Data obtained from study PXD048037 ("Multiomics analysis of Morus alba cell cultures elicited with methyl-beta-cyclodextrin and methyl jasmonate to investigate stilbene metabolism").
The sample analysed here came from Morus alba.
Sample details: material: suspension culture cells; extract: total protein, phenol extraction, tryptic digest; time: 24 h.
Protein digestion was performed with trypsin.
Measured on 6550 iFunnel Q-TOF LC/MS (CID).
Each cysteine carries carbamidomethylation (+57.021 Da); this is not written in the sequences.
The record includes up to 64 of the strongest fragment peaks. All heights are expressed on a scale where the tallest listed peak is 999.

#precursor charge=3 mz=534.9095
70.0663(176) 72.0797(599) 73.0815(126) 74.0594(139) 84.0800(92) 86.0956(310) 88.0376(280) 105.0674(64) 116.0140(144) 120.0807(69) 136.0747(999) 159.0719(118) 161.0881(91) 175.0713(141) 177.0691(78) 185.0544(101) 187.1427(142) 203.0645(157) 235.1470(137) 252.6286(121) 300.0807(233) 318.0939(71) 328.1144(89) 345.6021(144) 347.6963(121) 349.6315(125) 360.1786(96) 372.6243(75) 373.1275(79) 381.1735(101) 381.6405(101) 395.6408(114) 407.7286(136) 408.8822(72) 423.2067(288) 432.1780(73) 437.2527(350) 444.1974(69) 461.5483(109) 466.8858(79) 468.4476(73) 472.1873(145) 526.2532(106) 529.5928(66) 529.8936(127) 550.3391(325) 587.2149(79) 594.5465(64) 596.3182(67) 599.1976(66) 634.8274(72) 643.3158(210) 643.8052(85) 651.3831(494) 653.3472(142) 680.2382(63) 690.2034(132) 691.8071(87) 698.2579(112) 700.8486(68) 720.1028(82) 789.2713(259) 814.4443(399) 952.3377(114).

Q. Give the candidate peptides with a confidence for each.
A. DSDPDCVYTIYVR
Confidence: 0.99

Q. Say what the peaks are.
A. 136.07 immonium Y; 72.08 immonium V; 651.38 y5; 814.44 y6; 437.25 y3; 550.34 y4; 86.10 immonium L/I; 88.04 a1; 789.27 b7; 300.08 b3-H2O; 643.32 y10(2+); 70.07 immonium P; 203.06 b2; 472.19 internal PDCV; 175.07 a2; 74.06 immonium T; 407.73 y6(2+); 690.20 b6; 73.08 immonium V 13C; 952.34 b8; 185.05 b2-H2O; 328.11 internal DPD; 318.09 b3